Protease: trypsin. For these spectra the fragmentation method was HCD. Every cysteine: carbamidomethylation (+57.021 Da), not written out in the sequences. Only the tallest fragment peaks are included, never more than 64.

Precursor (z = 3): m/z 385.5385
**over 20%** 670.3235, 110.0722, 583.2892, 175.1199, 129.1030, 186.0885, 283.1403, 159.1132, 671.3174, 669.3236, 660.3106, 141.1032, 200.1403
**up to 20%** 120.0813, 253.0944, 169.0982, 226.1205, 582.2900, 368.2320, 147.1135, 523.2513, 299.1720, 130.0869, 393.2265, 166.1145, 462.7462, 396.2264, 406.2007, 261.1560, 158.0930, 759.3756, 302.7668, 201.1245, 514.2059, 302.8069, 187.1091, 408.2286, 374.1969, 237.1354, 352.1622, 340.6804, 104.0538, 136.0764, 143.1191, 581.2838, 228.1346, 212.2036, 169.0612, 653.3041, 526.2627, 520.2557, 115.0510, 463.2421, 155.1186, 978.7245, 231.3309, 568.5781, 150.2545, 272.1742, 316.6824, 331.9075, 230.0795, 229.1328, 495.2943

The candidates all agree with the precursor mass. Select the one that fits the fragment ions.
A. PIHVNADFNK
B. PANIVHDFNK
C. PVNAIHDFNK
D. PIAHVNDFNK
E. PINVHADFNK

Candidate B. Totals of matched b and y ions: 6 for A, 12 for B, 8 for C, 6 for D and 6 for E.

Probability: 99%
Annotated peaks:
147.1135	y1
261.1560	y2
408.2286	y3
523.2513	y4
660.3106	y5
759.3756	y6
169.0982	b2
283.1403	b3
396.2264	b4
495.2943	b5
316.6824	b6++
374.1969	b7++
129.1030	y1-H2O
130.0869	y1-NH3
141.1032	a2
368.2320	a4
299.1720	internal-ANI
352.1622	internal-VHD
514.2059	internal-HDFN
110.0722	immonium H
120.0813	immonium F